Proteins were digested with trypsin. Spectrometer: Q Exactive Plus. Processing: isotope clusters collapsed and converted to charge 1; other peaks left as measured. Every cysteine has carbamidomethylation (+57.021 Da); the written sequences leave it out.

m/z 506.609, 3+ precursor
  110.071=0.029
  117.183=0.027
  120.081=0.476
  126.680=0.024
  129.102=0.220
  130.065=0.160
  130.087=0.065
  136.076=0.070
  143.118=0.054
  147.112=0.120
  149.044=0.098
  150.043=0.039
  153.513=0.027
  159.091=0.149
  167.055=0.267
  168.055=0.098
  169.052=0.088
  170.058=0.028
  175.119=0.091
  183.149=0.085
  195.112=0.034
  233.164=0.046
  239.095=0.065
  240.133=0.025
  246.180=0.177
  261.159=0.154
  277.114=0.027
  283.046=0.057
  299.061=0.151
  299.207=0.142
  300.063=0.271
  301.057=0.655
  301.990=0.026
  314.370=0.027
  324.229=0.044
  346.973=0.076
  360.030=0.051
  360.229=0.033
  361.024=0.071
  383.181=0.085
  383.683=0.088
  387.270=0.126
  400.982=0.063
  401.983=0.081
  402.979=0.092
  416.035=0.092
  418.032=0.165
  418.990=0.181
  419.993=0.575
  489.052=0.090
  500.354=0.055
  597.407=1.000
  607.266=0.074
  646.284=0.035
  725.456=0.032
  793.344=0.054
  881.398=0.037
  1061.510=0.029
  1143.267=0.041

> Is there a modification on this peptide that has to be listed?
No modification to report.

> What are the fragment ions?
y5 = 597.407, Imm-F = 120.081, Imm-W = 159.091, y5^2 = 299.207, y3 = 387.270, y1 = 175.119, b5 = 607.266, y4 = 500.354, b6 = 793.344, int PIL = 324.229, y6 = 725.456

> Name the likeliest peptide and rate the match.
* FSKEDWQPILVR: confident

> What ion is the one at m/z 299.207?
Assignment for m/z 299.207: y5^2, i.e. the last 5 residues (PILVR), charge 2+.

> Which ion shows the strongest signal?
The annotation at m/z 597.407 is y5, which stands for the last 5 residues (PILVR), charge 1+.

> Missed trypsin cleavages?
1; cleavage was missed after K3.